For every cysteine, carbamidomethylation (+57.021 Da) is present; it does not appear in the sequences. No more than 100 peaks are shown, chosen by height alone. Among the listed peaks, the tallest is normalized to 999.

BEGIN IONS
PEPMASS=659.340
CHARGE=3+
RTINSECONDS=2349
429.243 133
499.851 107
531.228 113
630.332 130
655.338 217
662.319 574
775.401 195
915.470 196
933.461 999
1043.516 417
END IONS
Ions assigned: y6 662.319 | y7 775.401 | y9 933.461 | b4 429.243 | b6 655.338 | b8 915.470 | y10-H2O 1043.516
ID: IDISPEIFQGTINQESGK (90%)
Modified residues: none; Monoisotopic mass: 1974.9898 Da; Explained intensity: 89%; Stretches of unproven order: I1-S4, P5-E6, I7-F8, G10-T11, N13-K18

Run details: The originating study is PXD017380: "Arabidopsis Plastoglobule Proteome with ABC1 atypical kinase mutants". The sample originates from Arabidopsis thaliana. The sample: strain: Col-0; time: 2.5 weeks growth; medium: soil, 16 hour photoperiod. The proteins underwent trypsin digestion. The peptides were measured on Q Exactive.